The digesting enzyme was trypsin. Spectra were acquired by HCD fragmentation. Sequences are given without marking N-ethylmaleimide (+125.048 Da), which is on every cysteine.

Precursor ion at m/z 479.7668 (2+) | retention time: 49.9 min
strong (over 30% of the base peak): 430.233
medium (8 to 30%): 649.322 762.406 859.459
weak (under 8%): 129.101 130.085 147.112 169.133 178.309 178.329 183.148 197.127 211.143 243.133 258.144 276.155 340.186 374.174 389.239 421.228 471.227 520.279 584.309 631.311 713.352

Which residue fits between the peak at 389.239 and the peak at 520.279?
Taking the difference yields 131.040, in agreement with methionine (M), residue mass 131.040.

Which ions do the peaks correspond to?
y7^2	430.233
y6	762.406
y7	859.459
y5	649.322
int PL-CO	183.148
a2	169.133
b2	197.127
y4	520.279
int PL	211.143
y1	147.112
int PLEM	471.227
int PLE	340.186
y1-H2O	129.101
int PLEMIE	713.352
int PLEMI	584.309
y2	276.155
y5-H2O	631.311
y3	389.239
y7-H2O^2	421.228
int LEM	374.174
y2-H2O	258.144
y1-NH3	130.085
int LE	243.133

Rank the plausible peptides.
{"VPLEMIEK": "99%"}

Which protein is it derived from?
phenylalanine--tRNA ligase (Rt10032_c01g0063, A0A511K7R0, Rhodotorula toruloides), residues 511 to 518 (shared; other genes: 2).

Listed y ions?
y1, y2, y3, y4, y5, y6 and y7.

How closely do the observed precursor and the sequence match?
The calculated m/z is 479.7675, so the error is -1.5 ppm.